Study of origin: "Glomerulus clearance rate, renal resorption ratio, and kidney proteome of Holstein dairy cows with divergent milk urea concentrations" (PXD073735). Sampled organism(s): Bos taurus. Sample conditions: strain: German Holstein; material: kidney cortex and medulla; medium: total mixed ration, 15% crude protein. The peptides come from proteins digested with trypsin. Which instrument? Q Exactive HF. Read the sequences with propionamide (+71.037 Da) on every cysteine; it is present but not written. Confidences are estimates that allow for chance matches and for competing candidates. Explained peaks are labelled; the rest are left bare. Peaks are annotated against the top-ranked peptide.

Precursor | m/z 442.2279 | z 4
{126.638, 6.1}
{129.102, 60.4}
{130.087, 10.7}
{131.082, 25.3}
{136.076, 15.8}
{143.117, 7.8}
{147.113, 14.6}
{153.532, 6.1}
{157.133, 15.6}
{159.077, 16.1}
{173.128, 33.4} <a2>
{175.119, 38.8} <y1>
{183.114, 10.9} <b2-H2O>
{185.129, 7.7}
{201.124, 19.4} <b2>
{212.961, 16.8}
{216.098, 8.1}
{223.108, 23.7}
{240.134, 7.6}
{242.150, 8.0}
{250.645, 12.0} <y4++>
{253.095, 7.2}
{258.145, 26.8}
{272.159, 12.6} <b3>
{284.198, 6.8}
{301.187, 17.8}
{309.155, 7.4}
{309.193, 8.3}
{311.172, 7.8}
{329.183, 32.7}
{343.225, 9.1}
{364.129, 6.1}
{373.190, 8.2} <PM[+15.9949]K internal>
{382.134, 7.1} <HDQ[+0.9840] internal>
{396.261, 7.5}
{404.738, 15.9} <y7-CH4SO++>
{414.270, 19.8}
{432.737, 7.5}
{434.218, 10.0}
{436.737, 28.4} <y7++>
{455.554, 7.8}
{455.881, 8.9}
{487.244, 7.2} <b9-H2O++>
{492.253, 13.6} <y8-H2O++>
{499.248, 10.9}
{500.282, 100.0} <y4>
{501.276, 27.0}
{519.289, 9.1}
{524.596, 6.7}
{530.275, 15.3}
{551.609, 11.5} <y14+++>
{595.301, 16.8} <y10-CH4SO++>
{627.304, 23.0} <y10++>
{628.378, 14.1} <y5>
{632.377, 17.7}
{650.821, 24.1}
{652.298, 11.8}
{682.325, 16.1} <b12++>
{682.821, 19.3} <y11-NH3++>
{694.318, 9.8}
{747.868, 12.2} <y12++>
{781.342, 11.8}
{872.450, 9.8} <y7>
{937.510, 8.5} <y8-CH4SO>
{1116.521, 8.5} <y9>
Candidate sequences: {"LSAIQHDQ[+0.9840]PM[+15.9949]KPLDR": "strong"}
Modifications: deamidation on Q8 and oxidation on M10
Molecular formula: C75H124N22O25S
Monoisotopic mass: 1764.8829 Da
Error: -0.2 ppm
Matched intensity: 43%
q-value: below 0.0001
Measured neutral mass: 1764.882 Da
Residues whose order the peaks leave open: I4-Q5, D7-Q8, P9-M10, L13-D14